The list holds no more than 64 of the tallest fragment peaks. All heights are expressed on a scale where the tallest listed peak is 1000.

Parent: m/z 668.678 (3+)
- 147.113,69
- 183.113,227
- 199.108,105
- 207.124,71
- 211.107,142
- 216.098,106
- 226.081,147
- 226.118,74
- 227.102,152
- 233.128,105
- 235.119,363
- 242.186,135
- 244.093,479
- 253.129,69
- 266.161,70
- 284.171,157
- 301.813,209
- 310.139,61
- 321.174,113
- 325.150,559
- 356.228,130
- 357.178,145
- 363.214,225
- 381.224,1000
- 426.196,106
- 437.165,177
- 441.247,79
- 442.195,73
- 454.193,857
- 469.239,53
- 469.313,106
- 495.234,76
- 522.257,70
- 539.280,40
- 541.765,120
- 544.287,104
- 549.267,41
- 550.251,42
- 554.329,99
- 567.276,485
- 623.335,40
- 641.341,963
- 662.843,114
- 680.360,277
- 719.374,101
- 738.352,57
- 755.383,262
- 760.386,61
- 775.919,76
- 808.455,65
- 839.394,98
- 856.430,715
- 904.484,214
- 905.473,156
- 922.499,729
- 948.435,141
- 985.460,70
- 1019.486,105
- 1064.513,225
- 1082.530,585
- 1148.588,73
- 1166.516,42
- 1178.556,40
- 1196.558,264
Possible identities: {"[-17.0265]-QVNELLKNPETNPYPHK": 0.99}
Monoisotopic mass: 2003.0112 Da | Cleavages seen: 14 of 16 | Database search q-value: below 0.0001 | Organism: Sordaria macrospora | Observed mass: 2003.012 Da | Order not shown by the fragments: Q1-V2, P9-E10
Assigned peaks:
ion	m/z
y1	147.113
a2	183.113
int(PE-28)	199.108
int(PH-28)	207.124
b2	211.107
int(TN)	216.098
int(NE-18)	226.081
int(PE)	227.102
int(PH)	235.119
int(LK)	242.186
int(NE)	244.093
y2-18	266.161
y2	284.171
y5^2	321.174
b3	325.150
int(LKN)	356.228
int(NEL)	357.178
y3-18	363.214
y3	381.224
a4	426.196
b4-17	437.165
int(NPET)	442.195
b4	454.193
int(KNPE)	469.239
int(LLKN)	469.313
int(PYPH)	495.234
a5	539.280
y9^2	541.765
y4	544.287
b5-18	549.267
b5-17	550.251
b5	567.276
y5	641.341
b6	680.360
y12^2	719.374
y6-17	738.352
y6	755.383
y13^2	775.919
b7	808.455
y7	856.430
b8-18	904.484
b8-17	905.473
b8	922.499
y9-18	1064.513
y9	1082.530
b10	1148.588
y10-18	1178.556
y10	1196.558

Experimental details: organism=Sordaria macrospora. Conditions of this sample: strain: R19027 (wild type); genotype: wild type; genome: PRJNA391581; material: mycelium; time: 7 days; medium: BMM liquid medium; method: trypsin digestion, pH 8. Digestion was done with trypsin.